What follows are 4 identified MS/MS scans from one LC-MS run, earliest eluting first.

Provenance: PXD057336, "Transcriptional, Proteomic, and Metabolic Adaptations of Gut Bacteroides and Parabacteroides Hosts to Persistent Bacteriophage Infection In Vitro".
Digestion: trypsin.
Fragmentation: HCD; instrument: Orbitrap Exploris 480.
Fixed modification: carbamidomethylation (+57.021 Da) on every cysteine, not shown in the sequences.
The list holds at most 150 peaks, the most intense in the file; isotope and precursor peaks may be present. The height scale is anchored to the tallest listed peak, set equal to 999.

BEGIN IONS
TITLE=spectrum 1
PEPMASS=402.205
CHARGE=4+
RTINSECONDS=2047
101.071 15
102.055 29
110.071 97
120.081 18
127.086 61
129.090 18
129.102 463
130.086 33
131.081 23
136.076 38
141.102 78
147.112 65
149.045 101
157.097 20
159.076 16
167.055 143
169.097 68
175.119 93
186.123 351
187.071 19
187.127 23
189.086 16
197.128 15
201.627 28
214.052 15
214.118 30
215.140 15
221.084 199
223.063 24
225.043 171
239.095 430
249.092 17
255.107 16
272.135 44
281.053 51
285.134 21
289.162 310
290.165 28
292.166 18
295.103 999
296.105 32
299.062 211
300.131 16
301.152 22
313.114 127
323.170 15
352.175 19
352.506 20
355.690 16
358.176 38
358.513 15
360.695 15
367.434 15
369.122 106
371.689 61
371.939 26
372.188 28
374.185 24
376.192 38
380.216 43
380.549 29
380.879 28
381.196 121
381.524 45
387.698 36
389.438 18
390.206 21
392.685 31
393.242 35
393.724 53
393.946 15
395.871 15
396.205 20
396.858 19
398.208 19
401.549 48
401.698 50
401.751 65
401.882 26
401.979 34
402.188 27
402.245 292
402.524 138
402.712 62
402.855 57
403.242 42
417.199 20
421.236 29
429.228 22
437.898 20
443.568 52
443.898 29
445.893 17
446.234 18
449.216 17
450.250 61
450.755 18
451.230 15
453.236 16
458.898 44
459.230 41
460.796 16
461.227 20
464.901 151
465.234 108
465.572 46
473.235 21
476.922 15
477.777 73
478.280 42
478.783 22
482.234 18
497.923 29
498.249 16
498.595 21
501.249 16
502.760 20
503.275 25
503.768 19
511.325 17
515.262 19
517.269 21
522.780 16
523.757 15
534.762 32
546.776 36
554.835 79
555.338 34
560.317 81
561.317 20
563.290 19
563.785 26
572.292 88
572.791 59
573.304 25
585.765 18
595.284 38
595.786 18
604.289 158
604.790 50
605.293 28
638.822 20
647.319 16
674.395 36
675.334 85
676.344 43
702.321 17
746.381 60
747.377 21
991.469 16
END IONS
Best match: NVGKDAM(+15.99)KADGTINR
Confidence in the match: confident
Lower-ranked matches: nothing close
Modified residues: oxidation on M7; Elemental formula: C64H112N22O24S; Share of listed intensity explained: 22%; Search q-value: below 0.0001; Measured neutral mass: 1604.791 Da
Peak labels: 175.119 is y1, 289.162 is y2, 201.627 is y3++, 560.317 is y5, 746.381 is y7, 546.776 is y10++, 604.289 is y11++, 445.893 is y12+++, 464.901 is y13+++, 497.923 is y14+++, 214.118 is b2, 272.135 is y2-NH3, 429.228 is y8-NH3++, 572.292 is y11-CH4SO++, 595.284 is y11-H2O++, 186.123 is a2, 301.152 is internal-GKD, 372.188 is internal-GKDA, 187.127 is a2 iso1, 290.165 is y2 iso1, 465.234 is y13+++ iso1, 465.572 is y13+++ iso2, 561.317 is y5 iso1, 572.791 is y11-CH4SO++ iso1, 595.786 is y11-H2O++ iso1, 604.790 is y11++ iso1, 605.293 is y11++ iso2

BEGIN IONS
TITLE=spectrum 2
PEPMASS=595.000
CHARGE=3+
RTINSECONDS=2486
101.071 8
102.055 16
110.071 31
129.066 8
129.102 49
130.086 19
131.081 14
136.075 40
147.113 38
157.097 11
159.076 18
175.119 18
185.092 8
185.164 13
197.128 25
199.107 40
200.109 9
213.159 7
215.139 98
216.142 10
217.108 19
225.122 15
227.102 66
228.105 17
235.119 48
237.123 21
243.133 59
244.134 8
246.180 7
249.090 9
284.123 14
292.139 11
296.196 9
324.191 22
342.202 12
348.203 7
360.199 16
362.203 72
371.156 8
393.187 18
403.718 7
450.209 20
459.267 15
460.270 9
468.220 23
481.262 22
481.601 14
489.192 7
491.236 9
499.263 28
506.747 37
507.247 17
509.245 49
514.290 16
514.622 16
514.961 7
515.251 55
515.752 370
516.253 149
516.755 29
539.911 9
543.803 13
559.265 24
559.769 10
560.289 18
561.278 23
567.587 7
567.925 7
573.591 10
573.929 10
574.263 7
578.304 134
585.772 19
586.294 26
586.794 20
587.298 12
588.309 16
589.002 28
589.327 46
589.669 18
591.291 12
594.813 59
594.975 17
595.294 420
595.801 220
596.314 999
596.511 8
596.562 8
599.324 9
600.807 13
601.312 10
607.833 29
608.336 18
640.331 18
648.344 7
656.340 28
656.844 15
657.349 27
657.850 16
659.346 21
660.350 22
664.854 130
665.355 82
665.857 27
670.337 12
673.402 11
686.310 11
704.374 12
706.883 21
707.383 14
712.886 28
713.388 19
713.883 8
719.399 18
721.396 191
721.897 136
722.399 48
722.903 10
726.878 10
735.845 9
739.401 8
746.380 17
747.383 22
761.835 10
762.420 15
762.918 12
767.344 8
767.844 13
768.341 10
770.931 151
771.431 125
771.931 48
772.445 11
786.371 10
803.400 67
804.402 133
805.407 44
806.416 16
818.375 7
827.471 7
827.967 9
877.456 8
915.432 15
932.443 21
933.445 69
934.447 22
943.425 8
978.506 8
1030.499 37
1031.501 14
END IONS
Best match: ELVLNQRQEEIQRK
Confidence in the match: confident
Lower-ranked matches: nothing close
Modified residues: none; Elemental formula: C75H131N25O25; Share of listed intensity explained: 27%; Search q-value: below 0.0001; Protein's organism: Bacteroides intestinalis; Measured neutral mass: 1781.978 Da
Peak labels: 147.113 is y1, 673.402 is y5, 543.803 is y8++, 607.833 is y9++, 664.854 is y10++, 721.396 is y11++, 770.931 is y12++, 514.290 is y12+++, 827.471 is y13++, 243.133 is b2, 342.202 is b3, 129.102 is y1-H2O, 130.086 is y1-NH3, 599.324 is y9-NH3++, 656.340 is y10-NH3++, 712.886 is y11-NH3++, 762.420 is y12-NH3++, 225.122 is b2-H2O, 324.191 is b3-H2O, 102.055 is a1, 215.139 is a2, 589.327 is prec-NH3+++, 101.071 is imm Q, 216.142 is a2 iso1, 244.134 is b2 iso1, 514.622 is y12+++ iso1, 514.961 is y12+++ iso2, 608.336 is y9++ iso1, 656.844 is y10-NH3++ iso1, 665.355 is y10++ iso1, 665.857 is y10++ iso2, 713.388 is y11-NH3++ iso1, 721.897 is y11++ iso1, 722.399 is y11++ iso2, 722.903 is y11++ iso3, 762.918 is y12-NH3++ iso1, 771.431 is y12++ iso1, 771.931 is y12++ iso2, 827.967 is y13++ iso1

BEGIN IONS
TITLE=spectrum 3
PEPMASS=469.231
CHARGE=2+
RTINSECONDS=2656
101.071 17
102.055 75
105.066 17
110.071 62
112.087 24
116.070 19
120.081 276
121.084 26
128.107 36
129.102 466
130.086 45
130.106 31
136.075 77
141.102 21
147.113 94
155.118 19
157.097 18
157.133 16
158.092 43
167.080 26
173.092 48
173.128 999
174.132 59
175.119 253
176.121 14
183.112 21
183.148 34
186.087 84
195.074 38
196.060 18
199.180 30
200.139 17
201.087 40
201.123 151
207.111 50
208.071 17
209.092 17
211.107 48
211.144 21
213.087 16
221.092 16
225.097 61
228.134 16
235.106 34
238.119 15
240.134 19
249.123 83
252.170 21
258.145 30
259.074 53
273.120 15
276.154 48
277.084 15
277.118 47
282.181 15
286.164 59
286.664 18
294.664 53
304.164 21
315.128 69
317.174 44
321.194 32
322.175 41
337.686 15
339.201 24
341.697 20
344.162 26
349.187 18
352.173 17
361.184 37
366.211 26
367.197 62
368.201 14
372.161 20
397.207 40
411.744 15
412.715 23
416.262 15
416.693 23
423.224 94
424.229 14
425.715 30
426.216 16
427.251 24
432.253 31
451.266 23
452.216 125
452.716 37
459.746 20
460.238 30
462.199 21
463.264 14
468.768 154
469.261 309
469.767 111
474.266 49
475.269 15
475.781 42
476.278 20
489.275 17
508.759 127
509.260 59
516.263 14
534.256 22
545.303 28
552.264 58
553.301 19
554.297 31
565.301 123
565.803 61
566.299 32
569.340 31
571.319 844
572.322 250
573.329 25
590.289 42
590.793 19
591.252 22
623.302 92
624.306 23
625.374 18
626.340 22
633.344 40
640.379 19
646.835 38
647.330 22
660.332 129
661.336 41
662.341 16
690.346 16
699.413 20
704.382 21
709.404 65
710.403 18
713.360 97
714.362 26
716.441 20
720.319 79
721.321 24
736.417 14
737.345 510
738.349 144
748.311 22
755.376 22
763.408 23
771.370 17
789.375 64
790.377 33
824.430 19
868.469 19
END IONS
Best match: SINAEFEK
Confidence in the match: fairly confident
Lower-ranked matches: nothing close
Modified residues: none; Elemental formula: C41H64N10O15; Share of listed intensity explained: 38%; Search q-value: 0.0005; Measured neutral mass: 936.447 Da
Peak labels: 147.113 is y1, 276.154 is y2, 423.224 is y3, 552.264 is y4, 623.302 is y5, 737.345 is y6, 425.715 is y7++, 201.123 is b2, 129.102 is y1-H2O, 130.086 is y1-NH3, 258.145 is y2-H2O, 534.256 is y4-H2O, 720.319 is y6-NH3, 183.112 is b2-H2O, 173.128 is a2, 315.128 is internal-NAE, 462.199 is internal-NAEF, 102.055 is imm E, 120.081 is imm F, 121.084 is imm F iso1, 130.106 is y1-H2O iso1, 174.132 is a2 iso1, 424.229 is y3 iso1, 426.216 is y7++ iso1, 624.306 is y5 iso1, 721.321 is y6-NH3 iso1, 738.349 is y6 iso1
Looks chimeric with: FEDELQR (2+), giving 175.119 is y1, 277.118 is b2, 416.262 is y3, 545.303 is y4, 660.332 is y5, 789.375 is y6

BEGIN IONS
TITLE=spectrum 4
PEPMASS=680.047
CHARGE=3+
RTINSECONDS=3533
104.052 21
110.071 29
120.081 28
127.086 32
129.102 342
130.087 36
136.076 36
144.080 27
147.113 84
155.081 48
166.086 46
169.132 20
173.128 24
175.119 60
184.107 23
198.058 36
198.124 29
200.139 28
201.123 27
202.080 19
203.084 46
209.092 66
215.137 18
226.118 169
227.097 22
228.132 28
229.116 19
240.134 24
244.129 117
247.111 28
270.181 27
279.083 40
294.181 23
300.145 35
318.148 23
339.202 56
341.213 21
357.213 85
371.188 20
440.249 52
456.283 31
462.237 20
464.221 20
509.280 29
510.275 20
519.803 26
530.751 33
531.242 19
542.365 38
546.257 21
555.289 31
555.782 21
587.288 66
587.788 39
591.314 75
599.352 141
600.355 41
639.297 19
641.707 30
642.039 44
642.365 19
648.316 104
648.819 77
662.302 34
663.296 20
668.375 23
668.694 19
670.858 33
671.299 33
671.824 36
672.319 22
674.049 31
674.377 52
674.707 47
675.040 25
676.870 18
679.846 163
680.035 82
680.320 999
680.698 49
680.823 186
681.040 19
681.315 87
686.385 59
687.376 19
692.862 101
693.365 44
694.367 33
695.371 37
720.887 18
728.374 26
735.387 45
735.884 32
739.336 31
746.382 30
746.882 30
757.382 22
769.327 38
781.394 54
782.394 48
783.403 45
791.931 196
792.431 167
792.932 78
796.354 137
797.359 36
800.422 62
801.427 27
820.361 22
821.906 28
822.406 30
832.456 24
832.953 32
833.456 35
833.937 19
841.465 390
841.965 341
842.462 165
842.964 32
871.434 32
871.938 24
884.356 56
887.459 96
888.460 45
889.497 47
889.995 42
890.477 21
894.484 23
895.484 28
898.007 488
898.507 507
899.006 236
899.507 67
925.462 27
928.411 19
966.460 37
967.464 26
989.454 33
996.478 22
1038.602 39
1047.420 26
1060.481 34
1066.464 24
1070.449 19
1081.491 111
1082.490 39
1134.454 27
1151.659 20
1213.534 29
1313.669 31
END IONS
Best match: DKLVLRPSEISNSPEVVR
Confidence in the match: confident
Lower-ranked matches: nothing close
Modified residues: none; Elemental formula: C88H152N26O29; Share of listed intensity explained: 45%; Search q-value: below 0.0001; Measured neutral mass: 2037.119 Da
Peak labels: 175.119 is y1, 599.352 is y5, 686.385 is y6, 800.422 is y7, 887.459 is y8, 1313.669 is y12, 735.387 is y13++, 791.931 is y14++, 841.465 is y15++, 898.007 is y16++, 641.707 is y17+++, 244.129 is b2, 357.213 is b3, 456.283 is b4, 1038.602 is b9, 519.803 is b9++, 668.375 is y6-H2O, 832.456 is y15-H2O++, 832.953 is y15-NH3++, 889.497 is y16-NH3++, 226.118 is b2-H2O, 339.202 is b3-H2O, 674.049 is prec-H2O+++, 674.377 is prec-NH3+++, 173.128 is internal-IS-CO, 201.123 is internal-IS, 202.080 is internal-SN, 600.355 is y5 iso1, 642.039 is y17+++ iso1, 674.707 is prec-NH3+++ iso1, 675.040 is prec-NH3+++ iso2, 735.884 is y13++ iso1, 792.431 is y14++ iso1, 792.932 is y14++ iso2, 801.427 is y7 iso1, 833.456 is y15-NH3++ iso1, 841.965 is y15++ iso1, 842.462 is y15++ iso2, 842.964 is y15++ iso3, 888.460 is y8 iso1, 889.995 is y16-NH3++ iso1, 898.507 is y16++ iso1, 899.006 is y16++ iso2, 899.507 is y16++ iso3
Looks chimeric with: VM(+15.99)AVEPTDSPVLSGGAPGAHK (3+), giving 147.113 is y1, 247.111 is b2, 318.148 is b3, 509.280 is y5, 546.257 is b5, 694.367 is y8, 781.394 is y9, 894.484 is y10